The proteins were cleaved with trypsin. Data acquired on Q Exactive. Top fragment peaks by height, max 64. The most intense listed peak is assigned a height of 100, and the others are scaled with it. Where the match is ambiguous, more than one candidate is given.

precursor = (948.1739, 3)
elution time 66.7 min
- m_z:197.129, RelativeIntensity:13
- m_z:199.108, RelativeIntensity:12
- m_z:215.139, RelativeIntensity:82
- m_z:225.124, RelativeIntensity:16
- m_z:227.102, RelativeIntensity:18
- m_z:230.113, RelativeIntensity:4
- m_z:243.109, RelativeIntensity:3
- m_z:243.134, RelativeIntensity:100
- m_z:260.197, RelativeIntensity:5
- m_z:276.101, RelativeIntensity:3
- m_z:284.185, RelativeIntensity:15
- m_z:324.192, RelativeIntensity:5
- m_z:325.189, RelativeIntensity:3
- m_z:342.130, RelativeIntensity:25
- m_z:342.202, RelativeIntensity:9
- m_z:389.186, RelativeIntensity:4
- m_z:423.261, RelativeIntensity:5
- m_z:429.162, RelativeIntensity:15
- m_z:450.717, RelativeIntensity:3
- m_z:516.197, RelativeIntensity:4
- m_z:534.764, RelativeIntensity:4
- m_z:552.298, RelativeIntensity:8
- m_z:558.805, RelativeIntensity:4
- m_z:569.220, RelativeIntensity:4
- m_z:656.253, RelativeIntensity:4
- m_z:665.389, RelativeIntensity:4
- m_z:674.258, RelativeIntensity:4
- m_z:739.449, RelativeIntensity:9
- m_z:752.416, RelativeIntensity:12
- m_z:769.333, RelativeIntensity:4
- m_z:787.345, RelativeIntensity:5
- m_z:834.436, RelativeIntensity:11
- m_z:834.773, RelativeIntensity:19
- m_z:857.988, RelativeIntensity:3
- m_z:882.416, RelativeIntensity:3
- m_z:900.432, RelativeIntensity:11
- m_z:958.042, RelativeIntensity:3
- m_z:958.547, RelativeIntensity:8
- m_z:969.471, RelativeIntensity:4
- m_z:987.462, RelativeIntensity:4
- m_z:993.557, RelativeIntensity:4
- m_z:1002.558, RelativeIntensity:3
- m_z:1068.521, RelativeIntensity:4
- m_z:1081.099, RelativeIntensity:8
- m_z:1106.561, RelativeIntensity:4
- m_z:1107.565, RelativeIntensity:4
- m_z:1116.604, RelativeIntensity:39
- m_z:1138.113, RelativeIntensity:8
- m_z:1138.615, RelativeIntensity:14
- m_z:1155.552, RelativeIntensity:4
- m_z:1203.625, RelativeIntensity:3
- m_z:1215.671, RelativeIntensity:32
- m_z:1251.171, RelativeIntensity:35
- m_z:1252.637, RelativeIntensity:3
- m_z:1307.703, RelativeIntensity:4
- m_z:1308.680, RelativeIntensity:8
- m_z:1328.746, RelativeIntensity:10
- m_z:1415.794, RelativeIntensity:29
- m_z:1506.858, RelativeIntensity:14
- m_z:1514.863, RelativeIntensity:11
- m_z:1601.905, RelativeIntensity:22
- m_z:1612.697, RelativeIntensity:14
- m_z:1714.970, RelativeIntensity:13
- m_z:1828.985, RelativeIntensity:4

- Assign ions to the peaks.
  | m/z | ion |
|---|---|
| 260.197 | y2 +LK |
| 423.261 | y3 +Y |
| 552.298 | y4 +E |
| 665.389 | y5 +L |
| 752.416 | y6 +S |
| 1002.558 | y8 +HL |
| 1116.604 | y10 +GG |
| 558.805 | y10++ |
| 1215.671 | y11 +V |
| 1328.746 | y12 +I |
| 1415.794 | y13 +S |
| 1514.863 | y14 +V |
| 1601.905 | y15 +S |
| 1714.970 | y16 +L |
| 857.988 | y16++ |
| 958.042 | y18++ +SL |
| 993.557 | y19++ +A |
| 1138.113 | y22++ +DSS |
| 1251.171 | y24++ +PE |
| 834.436 | y24+++ |
| 243.134 | b2 +EI |
| 342.202 | b3 +V |
| 225.124 | b2-H2O |
| 324.192 | b3-H2O |
| 215.139 | a2 |
| 197.129 | VP internal |
| 199.108 | PE-CO internal |
| 227.102 | PE internal |
| 342.130 | PED internal |
| 429.162 | PEDS internal |
| 834.773 | y24+++ 13C |
| 1138.615 | y22++ 13C |

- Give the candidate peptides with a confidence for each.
  EIVPEDSSASLLSVSIVGGHLSLEYLK [99%]